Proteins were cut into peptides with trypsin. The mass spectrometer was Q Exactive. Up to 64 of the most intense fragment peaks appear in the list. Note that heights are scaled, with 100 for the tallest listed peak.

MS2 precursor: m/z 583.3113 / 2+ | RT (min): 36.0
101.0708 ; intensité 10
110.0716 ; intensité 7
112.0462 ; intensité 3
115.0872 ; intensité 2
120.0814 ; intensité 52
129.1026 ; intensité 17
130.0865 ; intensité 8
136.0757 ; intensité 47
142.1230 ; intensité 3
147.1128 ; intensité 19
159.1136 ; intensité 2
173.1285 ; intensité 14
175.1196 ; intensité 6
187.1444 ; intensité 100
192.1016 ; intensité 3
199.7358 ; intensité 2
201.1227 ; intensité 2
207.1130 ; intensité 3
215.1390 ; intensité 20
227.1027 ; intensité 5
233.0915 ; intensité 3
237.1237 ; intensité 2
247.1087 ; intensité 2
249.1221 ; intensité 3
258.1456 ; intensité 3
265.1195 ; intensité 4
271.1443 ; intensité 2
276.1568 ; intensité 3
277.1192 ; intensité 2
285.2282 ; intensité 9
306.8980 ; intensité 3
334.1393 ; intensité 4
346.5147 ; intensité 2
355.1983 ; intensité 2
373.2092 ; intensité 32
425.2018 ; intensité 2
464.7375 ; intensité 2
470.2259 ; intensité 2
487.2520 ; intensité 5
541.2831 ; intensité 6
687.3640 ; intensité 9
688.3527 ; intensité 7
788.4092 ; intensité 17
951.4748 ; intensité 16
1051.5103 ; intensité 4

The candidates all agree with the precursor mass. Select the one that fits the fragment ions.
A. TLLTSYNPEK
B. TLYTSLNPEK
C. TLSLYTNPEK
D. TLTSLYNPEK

Option B. Matched b and y ions by option: 6 for A, 8 for B, 6 for C and 6 for D.

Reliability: near certain
Peak annotations: 187.1444 a2; 136.0757 immonium Y; 373.2092 y3; 215.1390 b2; 147.1128 y1; 788.4092 y7; 129.1026 y1-H2O; 951.4748 y8; 173.1285 internal-SL-CO; 687.3640 y6; 130.0865 y1-NH3; 487.2520 y4; 227.1027 internal-PE; 265.1195 internal-YT; 258.1456 y2-H2O; 276.1568 y2; 237.1237 internal-YT-CO; 247.1087 internal-YT-H2O; 470.2259 y4-NH3; 355.1983 y3-H2O; 201.1227 internal-SL